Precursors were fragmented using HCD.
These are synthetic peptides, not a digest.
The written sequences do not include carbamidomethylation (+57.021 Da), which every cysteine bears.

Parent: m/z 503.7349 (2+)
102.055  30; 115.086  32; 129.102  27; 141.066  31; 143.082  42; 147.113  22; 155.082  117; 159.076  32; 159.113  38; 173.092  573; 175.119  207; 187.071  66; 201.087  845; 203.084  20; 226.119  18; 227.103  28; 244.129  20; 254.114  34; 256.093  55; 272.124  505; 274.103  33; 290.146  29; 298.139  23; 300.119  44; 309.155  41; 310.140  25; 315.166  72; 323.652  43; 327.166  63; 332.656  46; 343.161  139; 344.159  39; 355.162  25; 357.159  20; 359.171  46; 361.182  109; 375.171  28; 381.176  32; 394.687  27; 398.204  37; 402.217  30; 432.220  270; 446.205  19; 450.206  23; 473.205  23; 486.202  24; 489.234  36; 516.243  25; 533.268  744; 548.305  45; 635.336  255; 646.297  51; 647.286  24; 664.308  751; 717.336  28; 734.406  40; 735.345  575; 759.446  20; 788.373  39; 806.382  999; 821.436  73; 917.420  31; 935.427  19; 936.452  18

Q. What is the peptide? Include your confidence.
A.
- AEAAMTAADR (prob. 99%)

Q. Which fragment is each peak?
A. 175.12 (y1); 290.15 (y2); 361.18 (y3); 432.22 (y4); 533.27 (y5); 664.31 (y6); 332.66 (y6++); 735.35 (y7); 806.38 (y8); 935.43 (y9); 201.09 (b2); 272.12 (b3); 343.16 (b4); 344.16 (y3-NH3); 516.24 (y5-NH3); 647.29 (y6-NH3); 323.65 (y6-H2O++); 359.17 (y7-H2O++); 788.37 (y8-H2O); 394.69 (y8-H2O++); 917.42 (y9-H2O); 254.11 (b3-H2O); 173.09 (a2); 244.13 (a3); 315.17 (a4); 115.09 (AA-CO internal); 143.08 (AA internal); 203.08 (AM internal); 375.17 (AAMT internal); 102.06 (imm E)
Probable co-eluting peptide: ADSVSSSNIK (2+, m/z 504.25): 147.11 (y1); 187.07 (b2); 274.10 (b3); 548.31 (y5); 635.34 (y6); 734.41 (y7); 821.44 (y8)